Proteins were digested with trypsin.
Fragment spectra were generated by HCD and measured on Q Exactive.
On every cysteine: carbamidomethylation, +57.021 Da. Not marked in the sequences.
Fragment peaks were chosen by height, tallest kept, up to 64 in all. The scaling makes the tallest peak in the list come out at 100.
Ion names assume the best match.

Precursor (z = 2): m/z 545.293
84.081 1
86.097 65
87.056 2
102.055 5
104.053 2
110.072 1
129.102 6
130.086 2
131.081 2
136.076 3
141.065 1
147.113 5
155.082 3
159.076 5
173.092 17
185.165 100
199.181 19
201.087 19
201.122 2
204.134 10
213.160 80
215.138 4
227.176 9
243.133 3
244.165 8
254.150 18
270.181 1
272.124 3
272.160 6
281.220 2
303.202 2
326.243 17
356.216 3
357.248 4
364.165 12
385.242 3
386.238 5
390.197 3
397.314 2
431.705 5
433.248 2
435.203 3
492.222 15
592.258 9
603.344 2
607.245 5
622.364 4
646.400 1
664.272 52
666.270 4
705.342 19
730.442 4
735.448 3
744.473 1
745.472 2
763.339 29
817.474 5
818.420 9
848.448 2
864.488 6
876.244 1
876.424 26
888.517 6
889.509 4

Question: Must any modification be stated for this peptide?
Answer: No reportable modification.

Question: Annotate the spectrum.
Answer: {"immonium K-NH3": 84.081, "immonium L/I": 86.097, "immonium E": 102.055, "y1-H2O": 129.102, "y1-NH3": 130.086, "a2": 131.081, "b2-H2O": 141.065, "y1": 147.113, "b2": 159.076, "y2": 204.134, "a3": 244.165, "b3-H2O": 254.150, "b3": 272.160, "a4": 357.248, "b4": 385.242, "y4": 390.197, "y6": 592.258, "y7": 705.342, "y8": 818.420}

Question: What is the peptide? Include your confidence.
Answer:
* ASLIISDEGGK: 95%

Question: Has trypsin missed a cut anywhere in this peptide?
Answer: No missed sites.

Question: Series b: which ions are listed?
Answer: b2, b3 and b4.

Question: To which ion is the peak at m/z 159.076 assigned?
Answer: The annotation at m/z 159.076 is b2, which stands for the first 2 residues (AS), charge 1+.